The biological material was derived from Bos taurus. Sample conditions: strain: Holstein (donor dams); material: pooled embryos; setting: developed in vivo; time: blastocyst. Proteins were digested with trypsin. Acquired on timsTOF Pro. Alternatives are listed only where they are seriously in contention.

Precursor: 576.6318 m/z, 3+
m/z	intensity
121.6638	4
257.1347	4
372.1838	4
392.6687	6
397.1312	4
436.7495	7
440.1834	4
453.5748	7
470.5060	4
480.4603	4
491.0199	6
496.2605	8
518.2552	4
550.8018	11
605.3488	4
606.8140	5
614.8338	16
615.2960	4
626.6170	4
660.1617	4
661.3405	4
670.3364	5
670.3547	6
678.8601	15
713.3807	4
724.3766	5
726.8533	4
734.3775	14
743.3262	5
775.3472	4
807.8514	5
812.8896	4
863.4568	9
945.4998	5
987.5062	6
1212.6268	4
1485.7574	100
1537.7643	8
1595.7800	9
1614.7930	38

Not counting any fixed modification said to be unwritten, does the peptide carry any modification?
No, none.

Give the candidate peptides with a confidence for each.
1) LEEQQLDLEGELRR - 0.99

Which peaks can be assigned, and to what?
436.7495 (y7(2+)), 550.8018 (y9(2+)), 614.8338 (y10(2+)), 670.3547 (y11-17(2+)), 678.8601 (y11(2+)), 734.3775 (y12-18(2+)), 987.5062 (y8), 1485.7574 (y12), 1614.7930 (y13)

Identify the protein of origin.
MICAL like 2 (MICALL2, F6REL8), residues 790 to 803.